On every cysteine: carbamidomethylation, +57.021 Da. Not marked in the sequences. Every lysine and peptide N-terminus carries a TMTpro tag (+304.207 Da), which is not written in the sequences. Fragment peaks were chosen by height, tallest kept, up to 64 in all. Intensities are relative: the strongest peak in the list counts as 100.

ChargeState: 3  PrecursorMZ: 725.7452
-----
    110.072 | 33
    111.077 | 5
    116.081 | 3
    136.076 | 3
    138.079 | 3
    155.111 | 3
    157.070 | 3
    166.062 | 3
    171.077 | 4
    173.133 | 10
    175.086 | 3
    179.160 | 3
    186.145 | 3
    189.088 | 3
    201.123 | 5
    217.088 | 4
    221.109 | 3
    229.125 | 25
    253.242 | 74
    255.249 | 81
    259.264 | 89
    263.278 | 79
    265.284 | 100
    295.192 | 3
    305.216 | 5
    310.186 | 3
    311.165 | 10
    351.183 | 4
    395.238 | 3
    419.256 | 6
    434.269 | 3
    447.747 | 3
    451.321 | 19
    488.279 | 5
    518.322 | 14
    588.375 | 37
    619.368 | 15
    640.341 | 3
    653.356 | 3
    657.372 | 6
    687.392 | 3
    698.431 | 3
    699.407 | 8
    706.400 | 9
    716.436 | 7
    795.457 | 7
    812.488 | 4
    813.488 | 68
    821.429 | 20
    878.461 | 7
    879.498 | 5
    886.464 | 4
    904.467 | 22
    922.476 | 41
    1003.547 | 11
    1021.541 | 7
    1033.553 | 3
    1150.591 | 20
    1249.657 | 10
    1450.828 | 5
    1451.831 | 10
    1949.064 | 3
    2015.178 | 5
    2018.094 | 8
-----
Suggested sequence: NVTSDTVEVLPQHK (secure)
Modifications: only the fixed ones | Formula: C83[13C]14H161N21[15N]4O30 | Monoisotopic mass: 2174.2192 Da | Share of listed intensity explained: 37% | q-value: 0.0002 | Protein: Acyl-CoA dehydrogenase family member 11 (Acad11, G3GZH2) | Organism: Cricetulus griseus | Residues whose order the peaks leave open: none
Peak identities: 451.321 y1, 588.375 y2, 716.436 y3, 813.488 y4, 419.256 b1, 518.322 b2, 619.368 b3, 706.400 b4, 821.429 b5, 922.476 b6, 1021.541 b7, 1150.591 b8, 1249.657 b9, 699.407 y3-17, 1451.831 y10-18, 904.467 b6-18, 1003.547 b7-18, 110.072 imm. H, 111.077 imm. H iso1

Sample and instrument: Sample origin: Cricetulus griseus. Recorded for this sample: run type: fraction series; strain: CHO-K1 GS; material: cells; extract: tryptic peptides, high pH reversed-phase fraction; fraction: fraction 2. For digestion, trypsin was used. Measurements were performed with timsTOF Pro as the instrument.